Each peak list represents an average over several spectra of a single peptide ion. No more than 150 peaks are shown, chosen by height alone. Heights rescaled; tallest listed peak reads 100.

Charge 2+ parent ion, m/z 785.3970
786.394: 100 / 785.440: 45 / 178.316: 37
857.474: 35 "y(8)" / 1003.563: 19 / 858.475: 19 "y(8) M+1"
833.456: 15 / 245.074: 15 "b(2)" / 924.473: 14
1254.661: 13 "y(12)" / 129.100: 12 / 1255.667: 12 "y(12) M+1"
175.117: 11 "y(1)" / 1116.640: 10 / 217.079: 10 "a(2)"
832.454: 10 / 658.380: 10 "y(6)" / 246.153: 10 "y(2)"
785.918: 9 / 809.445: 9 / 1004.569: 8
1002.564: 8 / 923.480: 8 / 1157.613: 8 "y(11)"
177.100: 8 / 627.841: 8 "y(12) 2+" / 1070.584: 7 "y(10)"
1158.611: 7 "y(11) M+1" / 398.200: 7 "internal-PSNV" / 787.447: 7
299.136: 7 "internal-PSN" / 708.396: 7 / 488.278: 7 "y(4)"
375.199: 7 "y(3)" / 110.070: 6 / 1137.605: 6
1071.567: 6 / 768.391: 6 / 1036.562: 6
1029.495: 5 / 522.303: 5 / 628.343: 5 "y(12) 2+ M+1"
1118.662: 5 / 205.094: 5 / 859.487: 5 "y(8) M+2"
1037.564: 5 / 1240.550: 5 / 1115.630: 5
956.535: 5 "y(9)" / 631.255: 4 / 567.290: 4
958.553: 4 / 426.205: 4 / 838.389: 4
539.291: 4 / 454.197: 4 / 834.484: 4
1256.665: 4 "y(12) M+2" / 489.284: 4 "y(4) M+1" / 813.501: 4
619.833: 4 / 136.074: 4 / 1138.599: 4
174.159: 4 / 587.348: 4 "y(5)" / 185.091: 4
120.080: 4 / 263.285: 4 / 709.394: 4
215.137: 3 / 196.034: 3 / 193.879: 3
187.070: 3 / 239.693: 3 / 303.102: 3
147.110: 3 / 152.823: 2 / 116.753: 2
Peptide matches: {"DEAPSNVAQAVIEAR": 0.99}
Modified residues: none | Intensity explained: 31% | Backbone bonds with an ion: 12 of 14 | Order not fixed by the main ion series: D1-E2, A8-Q9

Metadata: The sample originates from Escherichia coli. Fragmentation was done with HCD.